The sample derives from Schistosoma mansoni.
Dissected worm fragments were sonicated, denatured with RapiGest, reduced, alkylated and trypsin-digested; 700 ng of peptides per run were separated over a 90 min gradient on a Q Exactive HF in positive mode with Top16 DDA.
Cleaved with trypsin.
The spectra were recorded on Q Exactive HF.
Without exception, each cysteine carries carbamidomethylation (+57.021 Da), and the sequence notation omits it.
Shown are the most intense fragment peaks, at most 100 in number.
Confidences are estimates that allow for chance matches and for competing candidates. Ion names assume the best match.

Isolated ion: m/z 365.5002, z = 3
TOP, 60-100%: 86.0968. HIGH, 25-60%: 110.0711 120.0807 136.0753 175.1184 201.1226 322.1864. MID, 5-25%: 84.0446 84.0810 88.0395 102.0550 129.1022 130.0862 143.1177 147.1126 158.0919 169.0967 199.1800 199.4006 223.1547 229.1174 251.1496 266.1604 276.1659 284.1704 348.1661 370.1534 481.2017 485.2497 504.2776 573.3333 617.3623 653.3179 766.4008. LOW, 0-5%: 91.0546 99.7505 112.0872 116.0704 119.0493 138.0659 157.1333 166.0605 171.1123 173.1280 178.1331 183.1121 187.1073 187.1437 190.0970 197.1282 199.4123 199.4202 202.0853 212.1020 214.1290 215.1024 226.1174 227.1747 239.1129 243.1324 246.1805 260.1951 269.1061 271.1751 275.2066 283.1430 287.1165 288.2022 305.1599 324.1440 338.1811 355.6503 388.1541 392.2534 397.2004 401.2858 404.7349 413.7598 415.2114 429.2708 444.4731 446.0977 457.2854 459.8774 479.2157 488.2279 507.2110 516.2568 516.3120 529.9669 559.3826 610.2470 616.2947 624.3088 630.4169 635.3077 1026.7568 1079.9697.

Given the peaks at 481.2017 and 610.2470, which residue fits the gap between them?
The gap amounts to 129.0453; the matching residue is glutamate (E) at residue mass 129.0426.

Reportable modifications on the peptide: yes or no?
Modifications to report: none.

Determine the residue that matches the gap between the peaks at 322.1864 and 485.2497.
A gap of 163.0633 fits tyrosine (Y), residue mass 163.0633.

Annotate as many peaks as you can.
y1 175.1184, y2 322.1864, y3 485.2497, y7++ 479.2157, b2 251.1496, b4 481.2017, b5 610.2470, y1-NH3 158.0919, y2-NH3 305.1599, b3-H2O 348.1661, a2 223.1547, a3 338.1811, internal ID-CO 201.1226, internal ID 229.1174, imm. E-H2O 84.0446, imm. L/I 86.0968, imm. D 88.0395, imm. E 102.0550, imm. H 110.0711, imm. R-NH3 112.0872, imm. F 120.0807, imm. Y 136.0753

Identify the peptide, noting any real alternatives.
1. HIDDEYFR | confident, 99%

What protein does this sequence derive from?
Large ribosomal subunit protein eL6 (G4VTG3), residues 158 to 165.

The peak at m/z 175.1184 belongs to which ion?
The m/z 175.1184 peak is y1, meaning the last residue (R), charge 1+.

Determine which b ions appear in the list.
b2, b4 and b5.

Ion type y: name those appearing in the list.
y1, y2, y3 and y7.